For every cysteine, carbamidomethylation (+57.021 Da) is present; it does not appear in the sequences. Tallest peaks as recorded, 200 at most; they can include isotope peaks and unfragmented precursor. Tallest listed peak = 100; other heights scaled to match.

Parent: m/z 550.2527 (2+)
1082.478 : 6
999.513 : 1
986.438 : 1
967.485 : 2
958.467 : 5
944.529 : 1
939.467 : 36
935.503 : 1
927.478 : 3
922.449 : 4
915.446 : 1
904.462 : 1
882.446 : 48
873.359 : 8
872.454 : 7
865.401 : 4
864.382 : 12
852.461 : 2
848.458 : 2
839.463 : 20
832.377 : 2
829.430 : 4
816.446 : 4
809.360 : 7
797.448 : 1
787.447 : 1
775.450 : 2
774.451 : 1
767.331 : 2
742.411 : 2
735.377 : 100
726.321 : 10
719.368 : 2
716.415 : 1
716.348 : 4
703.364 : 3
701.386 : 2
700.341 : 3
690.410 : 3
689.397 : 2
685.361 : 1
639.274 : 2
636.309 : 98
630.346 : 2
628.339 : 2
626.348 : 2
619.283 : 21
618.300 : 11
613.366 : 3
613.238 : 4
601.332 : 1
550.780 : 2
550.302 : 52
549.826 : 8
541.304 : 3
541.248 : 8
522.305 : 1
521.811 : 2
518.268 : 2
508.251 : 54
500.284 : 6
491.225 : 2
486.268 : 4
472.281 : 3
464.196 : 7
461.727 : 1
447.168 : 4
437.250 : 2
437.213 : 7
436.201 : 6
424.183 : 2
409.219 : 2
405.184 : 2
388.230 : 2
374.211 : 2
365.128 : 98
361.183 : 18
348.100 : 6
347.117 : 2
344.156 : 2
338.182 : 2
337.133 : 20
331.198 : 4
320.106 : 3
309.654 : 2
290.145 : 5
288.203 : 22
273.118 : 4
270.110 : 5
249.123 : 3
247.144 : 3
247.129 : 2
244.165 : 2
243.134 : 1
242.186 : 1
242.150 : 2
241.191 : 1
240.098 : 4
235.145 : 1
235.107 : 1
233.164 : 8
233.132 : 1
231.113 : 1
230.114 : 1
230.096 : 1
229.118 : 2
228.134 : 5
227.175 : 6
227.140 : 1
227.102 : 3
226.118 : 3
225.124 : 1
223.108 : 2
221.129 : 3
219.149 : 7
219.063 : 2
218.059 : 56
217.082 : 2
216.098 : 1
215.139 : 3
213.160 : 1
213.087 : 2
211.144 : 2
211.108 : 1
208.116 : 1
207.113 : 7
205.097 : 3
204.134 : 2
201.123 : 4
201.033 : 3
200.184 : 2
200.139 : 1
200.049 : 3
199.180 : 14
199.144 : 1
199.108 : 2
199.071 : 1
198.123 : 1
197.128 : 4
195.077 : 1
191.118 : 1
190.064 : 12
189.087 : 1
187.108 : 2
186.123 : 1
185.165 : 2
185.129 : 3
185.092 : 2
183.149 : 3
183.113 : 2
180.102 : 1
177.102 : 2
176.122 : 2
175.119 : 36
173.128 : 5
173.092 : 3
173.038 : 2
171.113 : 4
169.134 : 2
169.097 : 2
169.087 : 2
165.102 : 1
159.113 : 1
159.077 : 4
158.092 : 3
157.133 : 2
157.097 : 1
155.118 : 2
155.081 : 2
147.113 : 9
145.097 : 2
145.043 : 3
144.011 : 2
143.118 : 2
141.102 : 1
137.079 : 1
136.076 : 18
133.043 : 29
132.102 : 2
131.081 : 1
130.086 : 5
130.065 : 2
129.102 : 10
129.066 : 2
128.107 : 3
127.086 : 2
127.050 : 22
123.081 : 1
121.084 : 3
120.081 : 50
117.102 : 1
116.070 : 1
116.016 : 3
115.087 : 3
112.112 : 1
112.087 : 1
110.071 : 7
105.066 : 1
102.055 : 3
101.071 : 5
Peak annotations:
175.12	y1
290.15	y2
361.18	y3
508.25	y4
636.31	y5
735.38	y6
882.45	y7
939.47	y8
218.06	b2
365.13	b3
464.20	b4
158.09	y1-17
273.12	y2-17
344.16	y3-17
491.23	y4-17
618.30	y5-18
619.28	y5-17
309.65	y5-18^2+
922.45	y8-17
461.73	y8-17^2+
200.05	b2-18
347.12	b3-18
133.04	a1
190.06	a2
337.13	a3
436.20	a4
541.25	precursor-18^2+
177.10	int GF-28
200.14	int VQ-28
205.10	int GF
219.15	int FV-28
228.13	int VQ
247.14	int FV
101.07	imm Q
112.09	imm R-17
120.08	imm F
121.08	imm F 13C
176.12	y1 13C
219.06	b2 13C
Ranked matches:
- CGFVQFADR - 0.99
Mods: only the fixed ones | Mass error: -0.7 ppm | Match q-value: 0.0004

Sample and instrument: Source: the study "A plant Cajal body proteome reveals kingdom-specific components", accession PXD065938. Sampled organism(s): Nicotiana benthamiana. Recorded for this sample: material: leaf nuclear fractions and isolated Cajal bodies; extract: fluorescence-activated sorted nuclei and particles, crosslink reversed; method: label-free, Orbitrap Exploris 480, top20 HCD; pooled peak list. Protein cleavage by trypsin. The software merged each recognised isotope cluster into one peak at charge 1.